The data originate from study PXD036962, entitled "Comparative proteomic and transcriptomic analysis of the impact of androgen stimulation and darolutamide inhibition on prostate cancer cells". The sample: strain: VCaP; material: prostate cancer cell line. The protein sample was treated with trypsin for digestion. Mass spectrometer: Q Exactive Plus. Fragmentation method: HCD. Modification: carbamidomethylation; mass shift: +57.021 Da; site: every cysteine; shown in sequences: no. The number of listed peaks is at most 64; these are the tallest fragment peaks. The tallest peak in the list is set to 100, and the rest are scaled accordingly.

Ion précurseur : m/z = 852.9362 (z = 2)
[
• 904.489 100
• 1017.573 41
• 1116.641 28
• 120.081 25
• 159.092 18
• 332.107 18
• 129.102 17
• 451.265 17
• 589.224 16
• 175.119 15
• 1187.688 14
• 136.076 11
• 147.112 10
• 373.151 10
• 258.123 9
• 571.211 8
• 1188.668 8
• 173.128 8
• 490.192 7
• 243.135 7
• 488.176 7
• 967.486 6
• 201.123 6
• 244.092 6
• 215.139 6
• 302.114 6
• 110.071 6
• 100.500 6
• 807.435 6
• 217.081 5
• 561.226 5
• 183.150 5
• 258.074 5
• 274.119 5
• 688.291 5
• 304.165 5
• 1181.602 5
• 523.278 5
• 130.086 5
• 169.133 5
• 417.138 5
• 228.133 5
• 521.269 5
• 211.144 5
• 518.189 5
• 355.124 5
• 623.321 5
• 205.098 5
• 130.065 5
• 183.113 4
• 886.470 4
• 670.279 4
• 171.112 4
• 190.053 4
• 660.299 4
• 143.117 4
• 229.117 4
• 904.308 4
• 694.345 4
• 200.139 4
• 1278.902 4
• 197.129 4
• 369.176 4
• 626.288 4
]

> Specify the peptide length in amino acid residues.
It contains 15 residues.

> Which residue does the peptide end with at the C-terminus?
Arginine, written R.

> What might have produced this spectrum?
- TDDWAVLPLAGDYLR (99%)

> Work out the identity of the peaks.
136.08 (immonium Y), 143.12 (int. AV-CO), 159.09 (immonium W), 171.11 (int. AV), 175.12 (y1), 183.15 (int. LP-CO), 211.14 (int. LP), 217.08 (b2), 244.09 (int. AGD), 258.12 (int. WA), 274.12 (int. DW-CO), 302.11 (int. DW), 332.11 (b3), 373.15 (int. DWA), 417.14 (int. DDW), 451.27 (y3), 488.18 (int. DDWA), 490.19 (a4), 518.19 (b4), 561.23 (a5), 571.21 (b5-H2O), 589.22 (b5), 623.32 (y5), 660.30 (a6), 670.28 (b6-H2O), 688.29 (b6), 694.35 (y6), 807.44 (y7), 886.47 (y8-H2O), 904.49 (y8), 1017.57 (y9), 1116.64 (y10), 1187.69 (y11)

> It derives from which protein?
AP-5 complex subunit beta-1 (AP5B1, Q2VPB7), residues 858 to 872.

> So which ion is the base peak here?
The peak at m/z 904.489 is y8: the last 8 residues (PLAGDYLR), charge 1+.

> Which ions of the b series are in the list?
b2, b3, b4, b5 and b6.

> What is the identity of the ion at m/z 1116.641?
For m/z 1116.641, the assignment is y10: the last 10 residues (VLPLAGDYLR), charge 1+.